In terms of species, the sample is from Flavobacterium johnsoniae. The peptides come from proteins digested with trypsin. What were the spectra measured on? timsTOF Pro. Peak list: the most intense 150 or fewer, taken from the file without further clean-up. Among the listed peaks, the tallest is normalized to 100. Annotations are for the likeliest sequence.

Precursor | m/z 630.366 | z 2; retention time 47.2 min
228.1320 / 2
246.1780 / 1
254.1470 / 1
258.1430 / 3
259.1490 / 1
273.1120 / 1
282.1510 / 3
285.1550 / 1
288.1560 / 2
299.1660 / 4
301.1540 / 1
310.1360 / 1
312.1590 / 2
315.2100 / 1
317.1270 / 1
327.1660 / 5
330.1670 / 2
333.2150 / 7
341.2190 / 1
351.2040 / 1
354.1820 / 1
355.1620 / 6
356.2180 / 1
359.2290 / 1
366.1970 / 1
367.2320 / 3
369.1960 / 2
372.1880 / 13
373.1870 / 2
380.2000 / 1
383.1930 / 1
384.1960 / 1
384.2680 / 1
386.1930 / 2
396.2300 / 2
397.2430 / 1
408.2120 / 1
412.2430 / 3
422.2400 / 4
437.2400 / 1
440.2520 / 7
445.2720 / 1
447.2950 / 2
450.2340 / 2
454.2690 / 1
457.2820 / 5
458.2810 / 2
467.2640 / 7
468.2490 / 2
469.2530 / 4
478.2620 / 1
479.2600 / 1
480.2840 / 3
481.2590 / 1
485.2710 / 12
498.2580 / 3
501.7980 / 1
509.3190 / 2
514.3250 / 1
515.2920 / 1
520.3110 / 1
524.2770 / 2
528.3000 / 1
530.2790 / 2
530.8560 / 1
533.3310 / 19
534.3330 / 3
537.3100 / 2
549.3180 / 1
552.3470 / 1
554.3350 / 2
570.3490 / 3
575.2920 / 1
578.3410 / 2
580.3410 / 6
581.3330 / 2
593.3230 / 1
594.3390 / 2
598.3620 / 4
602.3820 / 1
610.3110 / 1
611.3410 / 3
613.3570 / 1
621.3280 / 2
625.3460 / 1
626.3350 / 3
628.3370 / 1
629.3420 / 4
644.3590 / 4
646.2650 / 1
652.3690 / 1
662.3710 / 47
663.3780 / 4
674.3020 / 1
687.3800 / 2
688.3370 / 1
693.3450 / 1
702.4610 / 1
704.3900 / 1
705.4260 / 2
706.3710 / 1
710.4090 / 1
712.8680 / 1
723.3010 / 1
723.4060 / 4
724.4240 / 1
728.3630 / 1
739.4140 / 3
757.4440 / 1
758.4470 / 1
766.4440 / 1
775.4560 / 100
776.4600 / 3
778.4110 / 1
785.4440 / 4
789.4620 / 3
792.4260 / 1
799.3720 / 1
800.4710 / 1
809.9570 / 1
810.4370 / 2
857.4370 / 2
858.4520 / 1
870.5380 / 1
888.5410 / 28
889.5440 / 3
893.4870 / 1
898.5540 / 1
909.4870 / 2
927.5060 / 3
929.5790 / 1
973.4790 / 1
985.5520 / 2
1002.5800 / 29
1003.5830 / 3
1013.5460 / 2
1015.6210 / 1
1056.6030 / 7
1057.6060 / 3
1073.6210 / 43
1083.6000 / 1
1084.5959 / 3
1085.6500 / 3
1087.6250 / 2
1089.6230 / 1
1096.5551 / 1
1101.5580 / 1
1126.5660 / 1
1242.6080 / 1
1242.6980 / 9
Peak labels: NI internal 228.1320 | y2 246.1780 | b3 258.1430 | b3 13C 259.1490 | VAN internal 285.1550 | SIS internal 288.1560 | LES internal 330.1670 | y3 333.2150 | NIL internal 341.2190 | b4-H2O 354.1820 | b4-NH3 355.1620 | ILE internal 356.2180 | b4 372.1880 | b5-H2O 467.2640 | b5-NH3 468.2490 | b5 485.2710 | y9++ 501.7980 | y10-H2O++ 528.3000 | y5 533.3310 | y5 13C 534.3330 | y10++ 537.3100 | y11-NH3++ 578.3410 | b6-H2O 580.3410 | b6-NH3 581.3330 | b6 598.3620 | y6-H2O 644.3590 | y6 662.3710 | y6 13C 663.3780 | y7-H2O 757.4440 | y7-H2O 13C 758.4470 | y7 775.4560 | y7 13C 776.4600 | y8-H2O 870.5380 | y8 888.5410 | y8 13C 889.5440 | b9-H2O 909.4870 | b9 927.5060 | y9-NH3 985.5520 | y9 1002.5800 | y9 13C 1003.5830 | y10-NH3 1056.6030 | y10-NH3 13C 1057.6060 | y10 1073.6210
ID: SVANILESISVK (confidence 99%)
Monoisotopic mass: 1258.7133 Da; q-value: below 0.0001; Neutral mass: 1258.717 Da